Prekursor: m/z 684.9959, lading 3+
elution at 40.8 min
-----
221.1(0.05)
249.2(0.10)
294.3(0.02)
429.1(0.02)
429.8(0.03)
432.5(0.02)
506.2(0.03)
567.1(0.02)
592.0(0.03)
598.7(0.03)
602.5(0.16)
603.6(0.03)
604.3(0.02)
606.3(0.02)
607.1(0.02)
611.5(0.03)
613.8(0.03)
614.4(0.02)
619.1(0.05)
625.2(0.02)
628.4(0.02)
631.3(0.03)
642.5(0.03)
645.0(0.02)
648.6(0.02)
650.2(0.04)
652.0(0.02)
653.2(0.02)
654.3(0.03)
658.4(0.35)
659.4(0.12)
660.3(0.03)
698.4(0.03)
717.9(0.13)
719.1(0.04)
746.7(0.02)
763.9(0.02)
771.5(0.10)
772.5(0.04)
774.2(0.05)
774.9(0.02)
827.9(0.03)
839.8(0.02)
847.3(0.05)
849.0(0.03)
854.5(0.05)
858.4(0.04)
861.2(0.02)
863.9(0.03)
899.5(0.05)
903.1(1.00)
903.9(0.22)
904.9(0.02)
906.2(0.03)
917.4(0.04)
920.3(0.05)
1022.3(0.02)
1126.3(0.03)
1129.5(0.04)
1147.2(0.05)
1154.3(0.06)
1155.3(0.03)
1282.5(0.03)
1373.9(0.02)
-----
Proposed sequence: (pyro)-QHPC(cam)LVEFC(cam)KLPEQER, probability 99%
Error: +4.9 ppm
Cleavages seen: 8 of 15
Species: Mus musculus
Measured neutral mass: 2051.966 Da
Stretches of unproven order: Q1-H2, V6-E7, F8-C9, P12-R16
Assignments: {"903.1": "y14^2", "658.4": "y5", "602.5": "y14^3", "717.9": "y11^2", "659.4": "y5 M+1", "249.2": "b2", "771.5": "y6", "1154.3": "b9", "899.5": "y7", "619.1": "b5", "221.1": "a2", "847.3": "b7", "854.5": "y13^2", "772.5": "y6 M+1", "698.4": "b11^2", "1155.3": "b9 M+1", "506.2": "b4", "1282.5": "b10"}

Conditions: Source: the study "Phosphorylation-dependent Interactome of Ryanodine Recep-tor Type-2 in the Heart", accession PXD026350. The material is from Mus musculus. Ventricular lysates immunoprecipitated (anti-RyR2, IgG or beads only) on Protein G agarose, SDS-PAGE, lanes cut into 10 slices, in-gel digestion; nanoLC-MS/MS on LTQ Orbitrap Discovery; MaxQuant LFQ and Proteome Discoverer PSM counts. Sample conditions: material: heart ventricle lysate. The digestion used trypsin. For these measurements the instrument was LTQ Orbitrap Discovery and fragmentation was done by CID. Fragment masses are of low resolution, good to about 0.5 m/z.